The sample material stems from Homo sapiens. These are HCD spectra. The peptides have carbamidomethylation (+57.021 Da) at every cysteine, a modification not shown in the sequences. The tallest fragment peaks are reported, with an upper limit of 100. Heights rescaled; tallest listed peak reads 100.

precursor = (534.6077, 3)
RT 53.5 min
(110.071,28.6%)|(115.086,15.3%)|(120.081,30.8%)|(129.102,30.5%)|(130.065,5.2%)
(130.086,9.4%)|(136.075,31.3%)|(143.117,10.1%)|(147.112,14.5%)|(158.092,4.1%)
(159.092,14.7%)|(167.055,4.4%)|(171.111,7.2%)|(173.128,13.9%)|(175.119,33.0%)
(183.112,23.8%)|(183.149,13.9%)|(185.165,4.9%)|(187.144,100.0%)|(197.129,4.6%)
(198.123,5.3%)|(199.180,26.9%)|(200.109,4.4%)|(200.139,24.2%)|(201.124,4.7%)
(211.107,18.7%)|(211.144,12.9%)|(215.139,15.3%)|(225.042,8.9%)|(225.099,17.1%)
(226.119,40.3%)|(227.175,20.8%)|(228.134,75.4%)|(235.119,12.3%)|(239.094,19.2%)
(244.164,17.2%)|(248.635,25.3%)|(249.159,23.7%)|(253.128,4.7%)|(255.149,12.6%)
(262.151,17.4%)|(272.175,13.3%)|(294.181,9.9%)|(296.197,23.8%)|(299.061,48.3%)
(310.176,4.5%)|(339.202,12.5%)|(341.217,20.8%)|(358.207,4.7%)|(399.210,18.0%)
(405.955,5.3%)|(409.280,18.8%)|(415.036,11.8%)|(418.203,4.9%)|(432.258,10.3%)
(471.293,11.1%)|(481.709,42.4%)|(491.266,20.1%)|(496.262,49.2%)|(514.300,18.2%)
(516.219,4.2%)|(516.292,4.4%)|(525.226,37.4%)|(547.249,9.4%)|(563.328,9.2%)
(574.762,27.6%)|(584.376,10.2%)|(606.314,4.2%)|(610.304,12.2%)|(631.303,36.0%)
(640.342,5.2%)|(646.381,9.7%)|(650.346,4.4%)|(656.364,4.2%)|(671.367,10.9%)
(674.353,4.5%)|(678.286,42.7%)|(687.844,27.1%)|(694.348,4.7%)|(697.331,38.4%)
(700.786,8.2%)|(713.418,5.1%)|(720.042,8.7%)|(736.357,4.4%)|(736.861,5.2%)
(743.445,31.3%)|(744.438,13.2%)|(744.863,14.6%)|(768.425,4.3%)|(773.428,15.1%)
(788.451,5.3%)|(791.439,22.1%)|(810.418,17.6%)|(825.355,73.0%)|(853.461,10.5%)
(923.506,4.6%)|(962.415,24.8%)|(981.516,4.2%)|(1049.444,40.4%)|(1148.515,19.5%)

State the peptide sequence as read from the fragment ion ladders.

The precursor appears at m/z 534.6077 with charge 3+; its neutral mass is 1600.801 Da.

From the C-terminus, the y series, with water plus one proton (19.018) as its origin:
y1 175.119: +156.101 = R
y3 418.203: +243.084 = a gap (could be D + Q, or E + N, or G + W, in either order)
y4 547.249: +129.046 = E
y5 678.286: +131.037 = M
y6 825.355: +147.069 = F
y7 962.415: +137.060 = H
y8 1049.444: +87.029 = S
y9 1148.515: +99.071 = V
What is left from the last y ion to MH+: 453.29 = an unresolved gap

Start at 1.007 (a proton) and follow the b series from the N-terminus:
b2 228.134: +227.127 = a gap (could be A + R, or L/I + N, or Q + V, in either order)
b3 341.217: +113.083 = L/I

Joining the ladders at b 341.217 and y 1148.515: 113.08 = L/I

Together the steps give [gap 227.127]LLVSHFME[gap 243.084]R, with each open stretch written as its mass. I and L are not distinguished.

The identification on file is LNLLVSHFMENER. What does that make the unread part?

LN accounts for the 227.127 gap (calc. 227.127).
NE accounts for the 243.084 gap (calc. 243.086).
Peptide mass: 1600.803 Da (calculated).

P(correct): 99%
Annotation: {"175.119": "y1", "418.203": "y3", "547.249": "y4", "678.286": "y5", "825.355": "y6", "962.415": "y7", "481.709": "y7²⁺", "1049.444": "y8", "525.226": "y8²⁺", "1148.515": "y9", "574.762": "y9²⁺", "631.303": "y10²⁺", "687.844": "y11²⁺", "744.863": "y12²⁺", "228.134": "b2", "341.217": "b3", "158.092": "y1-NH3", "516.219": "y8-H2O²⁺", "736.357": "y12-NH3²⁺", "211.107": "b2-NH3", "200.139": "a2", "110.071": "imm(H)", "120.081": "imm(F)", "736.861": "y12-NH3²⁺+i"}